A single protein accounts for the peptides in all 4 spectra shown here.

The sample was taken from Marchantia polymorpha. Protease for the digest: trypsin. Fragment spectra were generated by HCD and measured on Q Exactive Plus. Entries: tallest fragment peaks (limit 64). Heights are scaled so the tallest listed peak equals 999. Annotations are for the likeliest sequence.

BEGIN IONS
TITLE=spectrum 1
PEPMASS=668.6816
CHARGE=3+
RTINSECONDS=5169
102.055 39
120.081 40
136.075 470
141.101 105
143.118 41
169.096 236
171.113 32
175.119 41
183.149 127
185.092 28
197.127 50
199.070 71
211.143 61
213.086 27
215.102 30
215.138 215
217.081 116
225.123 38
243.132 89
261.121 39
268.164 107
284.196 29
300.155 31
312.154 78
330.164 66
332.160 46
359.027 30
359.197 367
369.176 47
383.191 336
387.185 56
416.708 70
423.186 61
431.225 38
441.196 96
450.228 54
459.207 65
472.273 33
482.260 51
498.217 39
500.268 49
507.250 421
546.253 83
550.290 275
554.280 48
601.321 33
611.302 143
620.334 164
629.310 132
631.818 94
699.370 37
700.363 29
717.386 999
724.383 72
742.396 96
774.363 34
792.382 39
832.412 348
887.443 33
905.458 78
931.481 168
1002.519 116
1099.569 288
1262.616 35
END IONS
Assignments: 175.12 (y1) | 450.23 (y4) | 507.25 (y5) | 620.33 (y6) | 717.39 (y7) | 359.20 (y7++) | 832.41 (y8) | 416.71 (y8++) | 931.48 (y9) | 1099.57 (y11) | 550.29 (y11++) | 631.82 (y12++) | 243.13 (b2) | 330.16 (b3) | 459.21 (b4) | 629.31 (b6) | 742.40 (b7) | 905.46 (b8) | 1002.52 (b9) | 699.37 (y7-H2O) | 700.36 (y7-NH3) | 225.12 (b2-H2O) | 312.15 (b3-H2O) | 441.20 (b4-H2O) | 554.28 (b5-H2O) | 611.30 (b6-H2O) | 724.38 (b7-H2O) | 887.44 (b8-H2O) | 102.06 (a1) | 215.14 (a2) | 601.32 (a6) | 141.10 (int PA-CO) | 143.12 (int IG-CO) | 169.10 (int PA) | 171.11 (int IG) | 183.15 (int PL-CO) | 185.09 (int DP-CO) | 199.07 (int SE-H2O) | 211.14 (int PL) | 213.09 (int DP) | 215.10 (int VD) | 217.08 (int SE) | 261.12 (int YP) | 268.16 (int PAV) | 284.20 (int IGI) | 300.16 (int EIG) | 332.16 (int YPA) | 383.19 (int PAVD) | 387.19 (int SEIG) | 431.23 (int GIYP) | 136.08 (imm Y)
Assignment: EISEIGIYPAVDPLGSTSR [secure]

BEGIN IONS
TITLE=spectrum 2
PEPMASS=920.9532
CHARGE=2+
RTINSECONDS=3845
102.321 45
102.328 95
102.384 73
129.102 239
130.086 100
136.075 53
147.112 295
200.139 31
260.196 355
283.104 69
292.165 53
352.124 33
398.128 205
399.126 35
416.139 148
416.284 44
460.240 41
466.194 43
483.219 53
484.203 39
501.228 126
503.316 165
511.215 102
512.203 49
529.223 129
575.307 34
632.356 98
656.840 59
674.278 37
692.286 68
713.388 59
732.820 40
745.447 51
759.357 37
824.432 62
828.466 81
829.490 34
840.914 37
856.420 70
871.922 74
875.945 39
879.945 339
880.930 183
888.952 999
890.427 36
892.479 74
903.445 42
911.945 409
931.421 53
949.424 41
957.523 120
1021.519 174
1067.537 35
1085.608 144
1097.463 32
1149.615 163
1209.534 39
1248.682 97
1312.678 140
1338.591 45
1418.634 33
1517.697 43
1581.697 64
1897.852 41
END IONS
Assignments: 147.11 (y1) | 260.20 (y2) | 416.28 (y4) | 503.32 (y5) | 632.36 (y6) | 745.45 (y7) | 892.48 (y8) | 1021.52 (y9) | 1149.62 (y10) | 575.31 (y10++) | 1312.68 (y11) | 656.84 (y11++) | 713.39 (y12++) | 856.42 (y15++) | 416.14 (b4) | 529.22 (b5) | 692.29 (b6) | 949.42 (b8) | 1209.53 (b10) | 1338.59 (b11) | 1581.70 (b14) | 129.10 (y1-H2O) | 130.09 (y1-NH3) | 957.52 (y9-CH4SO) | 1085.61 (y10-CH4SO) | 1248.68 (y11-CH4SO) | 824.43 (y15-CH4SO++) | 283.10 (b3-H2O) | 398.13 (b4-H2O) | 511.22 (b5-H2O) | 512.20 (b5-NH3) | 674.28 (b6-H2O) | 931.42 (b8-H2O) | 1418.63 (b13-CH4SO) | 732.82 (b13-H2O++) | 1517.70 (b14-CH4SO) | 501.23 (a5) | 888.95 (parent-CH4SO++) | 911.95 (parent-H2O++) | 292.17 (int YK) | 136.08 (imm Y)
Assignment: EGNDLYKEM[+15.9949]IESGVIK [secure]

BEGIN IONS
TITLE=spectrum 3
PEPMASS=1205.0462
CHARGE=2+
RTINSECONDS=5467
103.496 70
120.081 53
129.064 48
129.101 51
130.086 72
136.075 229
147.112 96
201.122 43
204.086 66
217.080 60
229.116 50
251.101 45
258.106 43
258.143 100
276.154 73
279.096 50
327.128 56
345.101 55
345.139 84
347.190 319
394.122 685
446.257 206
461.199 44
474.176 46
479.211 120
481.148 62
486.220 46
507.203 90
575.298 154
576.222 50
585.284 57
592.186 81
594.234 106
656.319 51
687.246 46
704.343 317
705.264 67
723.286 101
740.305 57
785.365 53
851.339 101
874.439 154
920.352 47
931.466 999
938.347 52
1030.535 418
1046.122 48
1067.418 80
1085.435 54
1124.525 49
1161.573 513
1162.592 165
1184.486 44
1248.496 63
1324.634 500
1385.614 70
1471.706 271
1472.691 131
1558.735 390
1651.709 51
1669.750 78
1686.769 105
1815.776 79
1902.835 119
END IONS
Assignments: 147.11 (y1) | 276.15 (y2) | 347.19 (y3) | 446.26 (y4) | 575.30 (y5) | 704.34 (y6) | 874.44 (y8) | 931.47 (y9) | 1030.54 (y10) | 1161.57 (y11) | 1324.63 (y12) | 1471.71 (y13) | 1558.74 (y14) | 279.10 (b2) | 394.12 (b3) | 507.20 (b4) | 594.23 (b5) | 851.34 (b7) | 1085.44 (b9) | 1248.50 (b10) | 129.10 (y1-H2O) | 130.09 (y1-NH3) | 258.14 (y2-H2O) | 576.22 (b5-H2O) | 705.26 (b6-H2O) | 920.35 (b8-H2O) | 1067.42 (b9-H2O) | 251.10 (a2) | 479.21 (a4) | 201.12 (int LS) | 217.08 (int SE) | 229.12 (int DL) | 258.11 (int EQ) | 327.13 (int SEQ-H2O) | 345.14 (int SEQ) | 120.08 (imm F) | 136.08 (imm Y)
Assignment: YDDLSEQSFYMVGGIEEVAEK [secure]

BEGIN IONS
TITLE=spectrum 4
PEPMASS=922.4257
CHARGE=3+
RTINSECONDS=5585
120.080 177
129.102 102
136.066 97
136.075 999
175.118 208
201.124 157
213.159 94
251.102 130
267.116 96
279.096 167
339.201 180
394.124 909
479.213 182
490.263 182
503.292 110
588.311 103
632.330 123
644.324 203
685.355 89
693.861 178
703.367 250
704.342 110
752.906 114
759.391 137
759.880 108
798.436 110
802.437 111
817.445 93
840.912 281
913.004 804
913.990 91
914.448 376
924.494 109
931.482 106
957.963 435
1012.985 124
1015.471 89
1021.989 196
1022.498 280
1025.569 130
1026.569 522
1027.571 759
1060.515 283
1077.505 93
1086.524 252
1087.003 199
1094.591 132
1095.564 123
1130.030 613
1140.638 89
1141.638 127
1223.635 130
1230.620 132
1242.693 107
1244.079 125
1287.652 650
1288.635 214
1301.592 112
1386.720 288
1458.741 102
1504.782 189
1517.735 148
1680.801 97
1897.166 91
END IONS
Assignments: 175.12 (y1) | 503.29 (y4) | 632.33 (y5) | 703.37 (y6) | 802.44 (y7) | 931.48 (y8) | 1060.52 (y9) | 1230.62 (y11) | 1287.65 (y12) | 644.32 (y12++) | 1386.72 (y13) | 693.86 (y13++) | 1517.74 (y14) | 759.39 (y14++) | 1680.80 (y15) | 840.91 (y15++) | 914.45 (y16++) | 957.96 (y17++) | 1021.99 (y18++) | 1086.52 (y19++) | 1130.03 (y20++) | 1244.08 (y22++) | 1301.59 (y23++) | 279.10 (b2) | 394.12 (b3) | 685.36 (y6-H2O) | 1012.99 (y18-H2O++) | 1077.51 (y19-H2O++) | 251.10 (a2) | 201.12 (int LS) | 120.08 (imm F) | 136.08 (imm Y) | 1022.50 (y18++ M+1)
Assignment: YDDLSEQSFYMVGGIEEVAEKAER [secure]

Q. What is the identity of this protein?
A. ATP synthase subunit beta (AXG93_1502s1050, A0A176WFE7).

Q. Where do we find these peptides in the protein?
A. EGNDLYKEMIESGVIK (271-286), EISEIGIYPAVDPLGSTSR (419-437), YDDLSEQSFYMVGGIEEVAEK (530-550), YDDLSEQSFYMVGGIEEVAEKAER (530-553).

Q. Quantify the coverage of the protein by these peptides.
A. Residue count: 59 covered of 562 total (10%).